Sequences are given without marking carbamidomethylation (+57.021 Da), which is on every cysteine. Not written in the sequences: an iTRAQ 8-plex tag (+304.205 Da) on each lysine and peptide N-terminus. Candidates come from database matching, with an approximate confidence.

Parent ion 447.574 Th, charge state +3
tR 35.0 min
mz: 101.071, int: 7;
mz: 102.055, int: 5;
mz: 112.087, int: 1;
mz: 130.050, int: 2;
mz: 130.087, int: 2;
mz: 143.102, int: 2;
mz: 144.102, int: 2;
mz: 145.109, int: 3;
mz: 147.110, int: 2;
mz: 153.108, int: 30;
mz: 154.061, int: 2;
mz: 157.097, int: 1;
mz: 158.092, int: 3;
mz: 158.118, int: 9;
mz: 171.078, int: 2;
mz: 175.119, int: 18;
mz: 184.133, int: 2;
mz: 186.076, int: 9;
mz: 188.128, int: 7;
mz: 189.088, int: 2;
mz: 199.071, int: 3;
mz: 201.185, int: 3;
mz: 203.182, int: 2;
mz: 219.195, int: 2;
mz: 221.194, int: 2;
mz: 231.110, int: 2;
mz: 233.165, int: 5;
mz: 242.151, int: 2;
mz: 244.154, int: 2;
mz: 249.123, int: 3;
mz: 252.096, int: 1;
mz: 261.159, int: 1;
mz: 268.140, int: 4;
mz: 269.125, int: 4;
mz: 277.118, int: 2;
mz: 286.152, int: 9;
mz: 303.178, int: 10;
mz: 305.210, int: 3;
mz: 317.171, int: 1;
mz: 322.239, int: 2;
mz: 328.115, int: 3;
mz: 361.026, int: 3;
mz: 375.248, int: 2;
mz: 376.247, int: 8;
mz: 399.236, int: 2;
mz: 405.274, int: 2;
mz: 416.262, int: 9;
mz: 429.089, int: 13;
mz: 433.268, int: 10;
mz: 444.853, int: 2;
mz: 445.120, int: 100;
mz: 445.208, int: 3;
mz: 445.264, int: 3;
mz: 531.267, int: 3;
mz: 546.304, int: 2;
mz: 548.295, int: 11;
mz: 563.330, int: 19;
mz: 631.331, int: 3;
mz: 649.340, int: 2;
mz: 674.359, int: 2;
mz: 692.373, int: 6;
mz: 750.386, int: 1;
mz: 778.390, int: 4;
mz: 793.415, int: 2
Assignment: QDTEFIQR
Confidence: 50%
Runners-up: QDTEFLQR - 50%
Leucine and isoleucine cannot be told apart here.
Assigned peaks (best match): 101.07 immonium Q, 102.06 immonium E, 112.09 immonium R-NH3, 158.09 y1-NH3, 175.12 y1, 286.15 y2-NH3, 303.18 y2, 305.21 intact tag, 399.24 y3-NH3, 405.27 a1, 416.26 y3, 433.27 b1, 531.27 b2-NH3, 546.30 y4-NH3, 548.30 b2, 563.33 y4, 631.33 b3-H2O, 649.34 b3, 674.36 y5-H2O, 692.37 y5, 750.39 a4, 778.39 b4, 793.42 y6

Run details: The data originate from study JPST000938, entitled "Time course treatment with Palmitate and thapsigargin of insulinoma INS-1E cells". The biological source of the sample is Rattus rattus. Conditions of this sample: material: INS-1E insulinoma cells; strain: INS-1E. Proteins were digested with trypsin. Spectra were recorded on LTQ Orbitrap Velos using HCD fragmentation.